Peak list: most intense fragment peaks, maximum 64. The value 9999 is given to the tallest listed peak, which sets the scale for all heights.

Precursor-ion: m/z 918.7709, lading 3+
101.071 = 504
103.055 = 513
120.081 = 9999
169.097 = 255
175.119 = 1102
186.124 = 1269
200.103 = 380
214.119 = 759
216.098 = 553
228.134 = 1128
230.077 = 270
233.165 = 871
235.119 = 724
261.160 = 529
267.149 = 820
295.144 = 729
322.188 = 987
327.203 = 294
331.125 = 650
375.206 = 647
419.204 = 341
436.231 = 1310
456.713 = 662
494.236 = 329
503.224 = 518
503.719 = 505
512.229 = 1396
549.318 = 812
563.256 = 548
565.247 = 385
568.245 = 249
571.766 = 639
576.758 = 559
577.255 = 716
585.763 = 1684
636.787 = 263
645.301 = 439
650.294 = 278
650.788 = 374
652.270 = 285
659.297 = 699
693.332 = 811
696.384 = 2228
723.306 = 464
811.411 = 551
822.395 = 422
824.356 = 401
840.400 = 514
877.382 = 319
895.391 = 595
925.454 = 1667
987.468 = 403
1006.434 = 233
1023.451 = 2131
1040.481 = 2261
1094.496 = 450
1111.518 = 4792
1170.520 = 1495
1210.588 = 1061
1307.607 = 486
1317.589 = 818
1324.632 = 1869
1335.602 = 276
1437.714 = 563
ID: TNDPHSATAQFFINVADNDFLNFR
Assignment confidence: 0.99
Mods: none; Monoisotopic mass: 2753.2834 Da; Share of listed intensity explained: 90%; Bond coverage: 20 of 23; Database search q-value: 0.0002; Neutral mass: 2753.291 Da
Ions assigned: imm Q (101.071) | imm F (120.081) | y1 (175.119) | internal NV-CO (186.124) | internal AQ (200.103) | internal NV (214.119) | b2 (216.098) | internal IN (228.134) | internal ND (230.077) | internal FI-CO (233.165) | internal PH (235.119) | internal FI (261.160) | internal FF-CO (267.149) | internal FF (295.144) | y2 (322.188) | internal INV (327.203) | b3 (331.125) | internal FIN (375.206) | y3-NH3 (419.204) | y3 (436.231) | internal PHSAT (494.236) | b10-H2O++ (503.224) | b10-NH3++ (503.719) | b10++ (512.229) | y4 (549.318) | b11-H2O++ (576.758) | b11-NH3++ (577.255) | b11++ (585.763) | b12-H2O++ (650.294) | b12-NH3++ (650.788) | b6 (652.270) | b12++ (659.297) | y5 (696.384) | b7 (723.306) | y6 (811.411) | b15++ (822.395) | b8 (824.356) | b9-H2O (877.382) | b9 (895.391) | y7 (925.454) | b10 (1023.451) | y8 (1040.481) | y9-NH3 (1094.496) | y9 (1111.518) | b11 (1170.520) | y10 (1210.588) | y11-NH3 (1307.607) | b12 (1317.589) | y11 (1324.632) | y12 (1437.714)

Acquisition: Digestion was done with trypsin. The experiment used Q Exactive as its mass spectrometer.